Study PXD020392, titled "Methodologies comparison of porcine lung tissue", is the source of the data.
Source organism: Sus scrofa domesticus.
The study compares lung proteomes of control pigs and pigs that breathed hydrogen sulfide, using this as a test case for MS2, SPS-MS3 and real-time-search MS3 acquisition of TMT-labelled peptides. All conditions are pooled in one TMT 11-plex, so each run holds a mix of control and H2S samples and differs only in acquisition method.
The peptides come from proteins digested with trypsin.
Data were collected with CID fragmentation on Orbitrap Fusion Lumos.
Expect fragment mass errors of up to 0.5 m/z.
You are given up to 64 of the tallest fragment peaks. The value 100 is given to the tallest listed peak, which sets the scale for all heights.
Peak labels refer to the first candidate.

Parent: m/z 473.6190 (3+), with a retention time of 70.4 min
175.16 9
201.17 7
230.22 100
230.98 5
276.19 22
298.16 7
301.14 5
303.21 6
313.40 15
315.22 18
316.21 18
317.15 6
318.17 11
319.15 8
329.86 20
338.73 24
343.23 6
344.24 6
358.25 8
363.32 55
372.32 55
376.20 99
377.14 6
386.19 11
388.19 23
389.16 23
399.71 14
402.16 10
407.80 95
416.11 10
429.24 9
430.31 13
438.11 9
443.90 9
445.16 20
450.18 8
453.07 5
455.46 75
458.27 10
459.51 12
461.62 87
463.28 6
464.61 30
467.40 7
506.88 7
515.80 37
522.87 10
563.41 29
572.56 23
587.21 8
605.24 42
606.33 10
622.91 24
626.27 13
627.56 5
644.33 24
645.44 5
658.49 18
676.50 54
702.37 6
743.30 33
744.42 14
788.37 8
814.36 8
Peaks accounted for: 175.16 = y1; 276.19 = y2; 389.16 = y3; 605.24 = y5; 303.21 = y5^2+; 676.50 = y6; 338.73 = y6^2+; 388.19 = y7^2+; 343.23 = b1; 644.33 = b4; 743.30 = b5; 372.32 = b5^2+; 814.36 = b6; 407.80 = b6^2+; 515.80 = b8^2+; 572.56 = b9^2+; 622.91 = b10^2+; 458.27 = y4-18; 587.21 = y5-18; 626.27 = b4-18; 363.32 = b5-18^2+; 463.28 = b7-18^2+; 506.88 = b8-18^2+; 563.41 = b9-18^2+; 315.22 = a1; 606.33 = y5 isotope; 645.44 = b4 isotope; 744.42 = b5 isotope
Best match: [TMT6plex]-ILSTVAESITR
Assignment confidence: 99%
Modifications: a TMT 6/10/11-plex tag on the N-terminus
Calculated monoisotopic mass: 1417.8343 Da
Mass error: +0.6 ppm
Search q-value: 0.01
Order not fixed by the main ion series: L2-T4, E7-S8